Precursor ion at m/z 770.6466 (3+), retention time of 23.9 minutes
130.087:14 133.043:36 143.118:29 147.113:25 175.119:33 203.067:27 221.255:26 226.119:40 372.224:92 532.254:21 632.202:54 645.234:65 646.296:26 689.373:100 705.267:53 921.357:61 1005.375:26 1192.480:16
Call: SDQKDSDGDGIGDVC[Carbamidomethyl]DNC[Carbamidomethyl]PQK
Confidence: fairly high
Lower-ranked matches: nothing close
Mods: carbamidomethylation on C15 and carbamidomethylation on C18
Molecular formula: C88H140N28O41S2
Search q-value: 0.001
Protein match: Cartilage oligomeric matrix protein (COMP, F6U3D3)
Position in protein: 397-417
Order not fixed by the main ion series: S1-D2, Q3-G10, G12-V14, C15-D16, P19-Q20
What each peak is: 372.224 = y3, 921.357 = y7, 226.119 = int(PQ), 133.043 = imm(C(cam)), 203.067 = b2, 1005.375 = b10, 646.296 = y5, 147.113 = y1, 532.254 = y4, 1192.480 = y10, 130.087 = y1-NH3

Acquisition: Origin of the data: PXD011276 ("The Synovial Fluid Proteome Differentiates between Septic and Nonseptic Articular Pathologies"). The sample material stems from Equus caballus. Sample conditions: material: synovial fluid; health: osteochondrosis; extract: ProteoMiner low-abundance protein enrichment, on-bead tryptic digest. The peptides result from digestion with trypsin. Instrument for these spectra: Q Exactive.